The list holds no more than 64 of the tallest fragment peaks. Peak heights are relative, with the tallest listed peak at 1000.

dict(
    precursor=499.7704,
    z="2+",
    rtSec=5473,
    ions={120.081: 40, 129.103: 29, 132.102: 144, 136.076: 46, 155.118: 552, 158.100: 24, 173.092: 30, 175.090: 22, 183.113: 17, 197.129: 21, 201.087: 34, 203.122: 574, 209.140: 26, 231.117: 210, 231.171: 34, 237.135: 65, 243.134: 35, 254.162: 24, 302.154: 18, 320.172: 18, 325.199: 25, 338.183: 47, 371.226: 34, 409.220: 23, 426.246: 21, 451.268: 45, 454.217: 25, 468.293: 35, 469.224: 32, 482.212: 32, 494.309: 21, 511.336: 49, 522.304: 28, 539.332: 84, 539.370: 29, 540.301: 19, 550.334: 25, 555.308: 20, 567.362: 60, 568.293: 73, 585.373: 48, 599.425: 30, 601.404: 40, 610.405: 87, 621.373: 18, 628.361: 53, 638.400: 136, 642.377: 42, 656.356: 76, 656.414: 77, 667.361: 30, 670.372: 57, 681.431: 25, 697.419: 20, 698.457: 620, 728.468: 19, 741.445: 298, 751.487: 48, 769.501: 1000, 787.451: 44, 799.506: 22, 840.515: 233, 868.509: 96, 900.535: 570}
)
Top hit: HVTMVVAEL [90%]
Calculated monoisotopic mass: 997.5267 Da
Share of listed intensity explained: 8%
Bonds covered: 6 of 8
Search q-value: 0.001
Source protein: E3 ubiquitin-protein transferase MAEA (MAEA, Q7L5Y9)
Location: 46-54
Assigned peaks:
mz,ion
132.102,y1
209.140,a2
237.135,b2
243.134,y2-H2O
320.172,b3-H2O
338.183,b3
469.224,b4
540.301,a5
568.293,b5
667.361,b6

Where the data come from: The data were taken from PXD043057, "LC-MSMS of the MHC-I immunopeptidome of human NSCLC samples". Organism: Homo sapiens. Proteogenomic study of the MHC class I immunopeptidome of primary non-small cell lung cancer tumors, using sample-specific RNA-seq databases to identify MHC I-associated peptides and classify them as mutated or unmutated tumor antigens. All runs are tumor samples from individual patients, some injected twice, with no treatment or control groups. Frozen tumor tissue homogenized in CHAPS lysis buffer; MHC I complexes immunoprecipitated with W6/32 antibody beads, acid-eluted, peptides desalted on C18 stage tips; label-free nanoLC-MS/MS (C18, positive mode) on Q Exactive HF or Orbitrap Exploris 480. Conditions of this sample: material: lung tumor tissue; clinical group: non-small cell lung carcinoma; extract: MHC class I immunoprecipitation (W6/32), eluted peptides. Which protease was used? None; the peptides were measured undigested.